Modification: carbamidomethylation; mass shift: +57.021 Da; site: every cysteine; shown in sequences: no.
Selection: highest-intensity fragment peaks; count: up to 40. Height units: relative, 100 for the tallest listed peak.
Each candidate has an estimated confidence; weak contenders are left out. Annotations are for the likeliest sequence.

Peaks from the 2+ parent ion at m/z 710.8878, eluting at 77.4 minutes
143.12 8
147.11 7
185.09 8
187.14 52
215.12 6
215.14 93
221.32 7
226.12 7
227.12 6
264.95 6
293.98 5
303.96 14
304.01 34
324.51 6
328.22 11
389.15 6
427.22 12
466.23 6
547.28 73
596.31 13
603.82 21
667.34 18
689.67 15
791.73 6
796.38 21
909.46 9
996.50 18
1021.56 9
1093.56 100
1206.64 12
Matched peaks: 147.11 = y(1) +K, 596.31 = y(5), 667.34 = y(6) +A, 796.38 = y(7) +E, 909.46 = y(8) +L, 996.50 = y(9) +S, 1093.56 = y(10) +P, 547.28 = y(10)++, 1206.64 = y(11) +L, 603.82 = y(11)++, 215.14 = b(2) +TL, 328.22 = b(3) +L, 187.14 = a(2), 185.09 = internal PS, 427.22 = internal PSLE
Assignment: TLLPSLEASSQFK
Confidence: secure
PTMs: none; Mass error: +0.1 ppm; Matched intensity: 77%; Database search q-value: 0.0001

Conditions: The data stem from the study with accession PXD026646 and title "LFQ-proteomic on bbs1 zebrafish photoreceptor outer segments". The analysed material came from Danio rerio. Conditions of this sample: material: photoreceptor outer segments (retina); genotype: bbs1 knockout; time: adult, 5 months; extract: sucrose gradient enriched outer segments. Cleavage enzyme: trypsin. MS2 spectra: HCD, acquired on Q Exactive HF.